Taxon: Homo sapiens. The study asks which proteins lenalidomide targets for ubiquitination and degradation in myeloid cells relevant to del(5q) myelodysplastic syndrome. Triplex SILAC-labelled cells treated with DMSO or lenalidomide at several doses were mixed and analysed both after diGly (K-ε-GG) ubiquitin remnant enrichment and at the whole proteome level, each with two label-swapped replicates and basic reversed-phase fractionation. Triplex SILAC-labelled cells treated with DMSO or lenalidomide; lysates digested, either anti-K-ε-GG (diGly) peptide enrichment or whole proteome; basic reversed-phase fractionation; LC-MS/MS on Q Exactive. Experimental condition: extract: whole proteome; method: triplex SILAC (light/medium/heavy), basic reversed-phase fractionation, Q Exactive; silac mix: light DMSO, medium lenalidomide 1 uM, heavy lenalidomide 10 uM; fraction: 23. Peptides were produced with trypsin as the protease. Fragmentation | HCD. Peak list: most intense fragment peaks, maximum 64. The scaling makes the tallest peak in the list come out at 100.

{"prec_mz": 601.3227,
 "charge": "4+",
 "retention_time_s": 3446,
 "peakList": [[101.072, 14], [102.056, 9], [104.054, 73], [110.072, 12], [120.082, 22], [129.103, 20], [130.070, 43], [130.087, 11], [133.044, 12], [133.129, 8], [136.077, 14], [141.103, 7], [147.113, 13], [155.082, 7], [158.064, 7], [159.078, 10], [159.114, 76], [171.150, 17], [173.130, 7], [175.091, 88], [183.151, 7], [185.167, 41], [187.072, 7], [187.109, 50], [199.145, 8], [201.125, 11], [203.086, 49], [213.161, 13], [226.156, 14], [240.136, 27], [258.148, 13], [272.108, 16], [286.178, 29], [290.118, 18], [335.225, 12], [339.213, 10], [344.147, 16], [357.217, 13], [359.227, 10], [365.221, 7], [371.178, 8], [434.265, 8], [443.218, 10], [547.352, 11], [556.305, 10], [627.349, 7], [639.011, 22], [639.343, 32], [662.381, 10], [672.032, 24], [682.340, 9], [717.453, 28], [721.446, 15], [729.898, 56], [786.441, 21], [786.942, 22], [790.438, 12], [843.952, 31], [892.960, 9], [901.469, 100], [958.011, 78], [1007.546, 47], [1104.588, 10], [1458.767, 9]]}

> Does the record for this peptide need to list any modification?
No, there is none to report.

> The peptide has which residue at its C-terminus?
Lysine [K].

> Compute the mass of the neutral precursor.
2401.262 Da. Working: subtract the proton mass 1.00728 from the m/z, then multiply by 4.

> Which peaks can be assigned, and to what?
147.113 (y1 +K), 434.265 (y4 +SSI), 547.352 (y5 +L), 662.381 (y6 +D), 790.438 (y7 +Q), 1104.588 (y10 +GEK), 729.898 (y13^2 +PKE), 786.441 (y14^2 +L), 843.952 (y15^2 +D), 901.469 (y16^2 +D), 958.011 (y17^2 +I), 639.011 (y17^3), 1007.546 (y18^2 +V), 672.032 (y18^3), 203.086 (b2 +MA), 290.118 (b3 +S), 129.103 (y1-18), 130.087 (y1-17), 892.960 (y16-17^2), 272.108 (b3-18), 371.178 (b4-18), 175.091 (a2), 159.078 (internal AS), 159.114 (internal SV-28), 171.150 (internal VV-28), 173.130 (internal LS-28), 185.167 (internal VI-28), 187.072 (internal EG), 187.109 (internal SV), 199.145 (internal VV), 201.125 (internal LS), 213.161 (internal VI), 226.156 (internal PK), 240.136 (internal KE-18), 258.148 (internal KE), 286.178 (internal SVV), 344.147 (internal IDD), 357.217 (internal ASVV), 443.218 (internal VIDD), 101.072 (Imm-Q), 102.056 (Imm-E), 104.054 (Imm-M), 639.343 (y17^3 M+1), 786.942 (y14^2 M+1)

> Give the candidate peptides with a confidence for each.
#1 MASVVIDDLPKEGEKQDLSSIK: 99%

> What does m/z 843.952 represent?
m/z 843.952 is identified as y15^2, representing the last 15 residues (DLPKEGEKQDLSSIK), charge 2+.

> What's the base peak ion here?
Peak m/z 901.469 -> y16^2: the last 16 residues (DDLPKEGEKQDLSSIK), charge 2+.

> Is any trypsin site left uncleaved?
The sequence shows 2: after K11 and K15.

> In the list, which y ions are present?
y1, y4, y5, y6, y7, y10, y13, y14, y15, y16, y17 and y18.